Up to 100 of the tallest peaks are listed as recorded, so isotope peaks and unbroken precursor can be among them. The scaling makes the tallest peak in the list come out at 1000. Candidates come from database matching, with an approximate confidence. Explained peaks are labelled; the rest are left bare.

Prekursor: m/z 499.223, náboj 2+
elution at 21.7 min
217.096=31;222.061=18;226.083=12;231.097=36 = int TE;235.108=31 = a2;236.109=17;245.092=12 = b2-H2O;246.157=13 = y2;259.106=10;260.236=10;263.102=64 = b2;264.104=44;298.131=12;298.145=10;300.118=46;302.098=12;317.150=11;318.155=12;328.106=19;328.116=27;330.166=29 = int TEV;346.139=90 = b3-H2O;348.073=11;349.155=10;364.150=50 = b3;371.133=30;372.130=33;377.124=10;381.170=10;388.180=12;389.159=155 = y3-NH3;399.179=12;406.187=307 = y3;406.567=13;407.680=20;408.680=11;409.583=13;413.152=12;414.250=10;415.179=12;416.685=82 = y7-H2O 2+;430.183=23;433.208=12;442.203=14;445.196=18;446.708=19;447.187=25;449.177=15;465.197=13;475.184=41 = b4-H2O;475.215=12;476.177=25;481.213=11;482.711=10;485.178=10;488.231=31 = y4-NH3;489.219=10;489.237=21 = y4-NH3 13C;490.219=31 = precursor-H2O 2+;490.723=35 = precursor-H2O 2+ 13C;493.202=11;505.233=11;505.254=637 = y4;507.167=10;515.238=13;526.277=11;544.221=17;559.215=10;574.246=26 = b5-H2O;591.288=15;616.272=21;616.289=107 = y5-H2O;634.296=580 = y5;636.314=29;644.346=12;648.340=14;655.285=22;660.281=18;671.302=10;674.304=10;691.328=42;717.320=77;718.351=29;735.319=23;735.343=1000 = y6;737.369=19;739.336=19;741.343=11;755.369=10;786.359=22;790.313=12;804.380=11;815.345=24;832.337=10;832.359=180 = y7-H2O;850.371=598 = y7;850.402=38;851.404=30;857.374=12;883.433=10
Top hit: FDTEVC[Carbamidomethyl]AR
Est. probability: 99%
Modified residues: carbamidomethylation on C6 | Elemental formula: C41H64N12O15S | Monoisotopic mass: 996.4335 Da | Matched intensity: 75% | Backbone bonds with an ion: 6 of 7 | Order not shown by the fragments: A7-R8

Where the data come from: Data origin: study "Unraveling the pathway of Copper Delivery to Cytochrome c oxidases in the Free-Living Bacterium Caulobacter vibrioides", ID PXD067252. This sample is of Caulobacter vibrioides NA1000 origin. The sample: strain: NA1000; material: whole cells. The enzyme used for digestion was trypsin. Spectra were acquired on timsTOF Pro.